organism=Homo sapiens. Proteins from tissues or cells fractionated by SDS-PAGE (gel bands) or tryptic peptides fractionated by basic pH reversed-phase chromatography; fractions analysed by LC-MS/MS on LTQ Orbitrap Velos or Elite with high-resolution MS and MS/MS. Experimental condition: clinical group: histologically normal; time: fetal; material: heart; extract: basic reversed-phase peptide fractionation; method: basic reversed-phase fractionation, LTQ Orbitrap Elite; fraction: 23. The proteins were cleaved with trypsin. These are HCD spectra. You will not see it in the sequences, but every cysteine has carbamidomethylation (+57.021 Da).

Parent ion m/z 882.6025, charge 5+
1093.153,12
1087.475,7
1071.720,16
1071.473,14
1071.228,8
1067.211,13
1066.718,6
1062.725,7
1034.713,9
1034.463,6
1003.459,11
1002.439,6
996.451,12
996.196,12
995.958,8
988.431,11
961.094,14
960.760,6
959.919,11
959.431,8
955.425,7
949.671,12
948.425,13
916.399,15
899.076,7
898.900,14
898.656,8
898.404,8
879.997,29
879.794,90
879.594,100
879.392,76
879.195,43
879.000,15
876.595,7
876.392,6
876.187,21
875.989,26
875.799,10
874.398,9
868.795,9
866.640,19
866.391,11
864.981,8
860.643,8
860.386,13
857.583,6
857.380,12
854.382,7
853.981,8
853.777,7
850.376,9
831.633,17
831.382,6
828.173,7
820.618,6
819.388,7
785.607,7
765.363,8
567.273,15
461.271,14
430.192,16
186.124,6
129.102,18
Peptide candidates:
1) KGEDGKGNGEDGKEKGEDEKEEEDRKETGDGKENEDGKEK, probability 90%
Mods: none; Molecular formula: C174H282N54O80; Monoisotopic mass: 4407.9658 Da; Matched intensity: 50%; Cleavages seen: 10 of 39; Protein: High mobility group nucleosome-binding domain-containing protein 5 (HMGN5, P82970); Protein positions: 178-217; Species: Homo sapiens; Precursor neutral mass: 4407.976 Da; Residues whose order the peaks leave open: K1-G2, E3-D4, G5-D11, G12-E14, G16-D18, E19-D30, G31-K32, N34-D36, G37-K40
Peak assignments:
1093.153,12 (n/a)
1087.475,7 (b11)
1071.720,16 (n/a)
1071.473,14 (n/a)
1071.228,8 (n/a)
1067.211,13 (n/a)
1066.718,6 (n/a)
1062.725,7 (n/a)
1034.713,9 (n/a)
1034.463,6 (n/a)
1003.459,11 (y26³⁺)
1002.439,6 (n/a)
996.451,12 (n/a)
996.196,12 (n/a)
995.958,8 (n/a)
988.431,11 (n/a)
961.094,14 (y25³⁺ M+1)
960.760,6 (y25³⁺)
959.919,11 (n/a)
959.431,8 (y17-NH3²⁺)
955.425,7 (n/a)
949.671,12 (n/a)
948.425,13 (y8)
916.399,15 (n/a)
899.076,7 (n/a)
898.900,14 (n/a)
898.656,8 (n/a)
898.404,8 (n/a)
879.997,29 (n/a)
879.794,90 (prec-NH3⁵⁺ M+3)
879.594,100 (prec-NH3⁵⁺ M+2)
879.392,76 (prec-NH3⁵⁺ M+1)
879.195,43 (prec-NH3⁵⁺)
879.000,15 (prec-H2O⁵⁺)
876.595,7 (n/a)
876.392,6 (n/a)
876.187,21 (n/a)
875.989,26 (n/a)
875.799,10 (n/a)
874.398,9 (n/a)
868.795,9 (n/a)
866.640,19 (n/a)
866.391,11 (n/a)
864.981,8 (n/a)
860.643,8 (n/a)
860.386,13 (y22³⁺)
857.583,6 (n/a)
857.380,12 (n/a)
854.382,7 (n/a)
853.981,8 (n/a)
853.777,7 (n/a)
850.376,9 (n/a)
831.633,17 (n/a)
831.382,6 (n/a)
828.173,7 (n/a)
820.618,6 (n/a)
819.388,7 (y7)
785.607,7 (n/a)
765.363,8 (b15²⁺)
567.273,15 (y10²⁺)
461.271,14 (y4)
430.192,16 (b4)
186.124,6 (b2)
129.102,18 (y1-H2O)